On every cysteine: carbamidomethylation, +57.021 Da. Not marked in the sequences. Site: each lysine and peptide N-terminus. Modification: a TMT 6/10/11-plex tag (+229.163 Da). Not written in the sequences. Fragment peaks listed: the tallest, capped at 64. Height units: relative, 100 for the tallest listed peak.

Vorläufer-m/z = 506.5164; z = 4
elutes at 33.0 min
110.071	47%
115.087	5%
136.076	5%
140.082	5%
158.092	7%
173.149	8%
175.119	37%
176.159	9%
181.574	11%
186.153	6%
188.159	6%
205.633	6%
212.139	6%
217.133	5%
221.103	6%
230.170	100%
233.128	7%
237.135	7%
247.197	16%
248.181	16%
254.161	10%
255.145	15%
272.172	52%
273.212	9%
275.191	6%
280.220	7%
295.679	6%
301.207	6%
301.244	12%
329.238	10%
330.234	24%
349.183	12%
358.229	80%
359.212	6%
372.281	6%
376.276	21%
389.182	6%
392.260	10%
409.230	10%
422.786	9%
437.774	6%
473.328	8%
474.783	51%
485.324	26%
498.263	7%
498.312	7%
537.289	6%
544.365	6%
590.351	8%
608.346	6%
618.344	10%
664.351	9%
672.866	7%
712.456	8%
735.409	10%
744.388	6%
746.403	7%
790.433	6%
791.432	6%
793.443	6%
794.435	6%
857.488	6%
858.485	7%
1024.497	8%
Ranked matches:
  QPYQPRPFENQHPR: very strong, 99%
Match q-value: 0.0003; Source protein: Tight junction protein 1 (Tjp1, P39447); Residues: 1098-1111; Precursor neutral mass: 2022.036 Da; Order taken from the database: P2-Y3, P5-R6, P7-N10
Interpreted peaks: 110.07 -> imm H | 136.08 -> imm Y | 158.09 -> y1-NH3 | 175.12 -> y1 | 230.17 -> cleaved tag | 254.16 -> y2-H2O | 255.15 -> y2-NH3 | 272.17 -> y2 | 330.23 -> a1 | 358.23 -> b1 | 389.18 -> internal PYQ | 409.23 -> y3 | 537.29 -> y4 | 590.35 -> a3 | 618.34 -> b3 | 746.40 -> b4 | 1024.50 -> y8

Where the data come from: Species of origin: Mus musculus. The sample: strain: C57BL/6J background; material: hippocampus; time: postnatal day 20; extract: total proteome (phospho-enrichment flow-through), high-pH reversed-phase fraction; tmt mix: 5 control and 5 Ndr1/2 double knockout hippocampi; fraction: high-pH fraction 4. The protein sample was treated with trypsin for digestion. Instrument = Orbitrap Eclipse; fragmentation = HCD.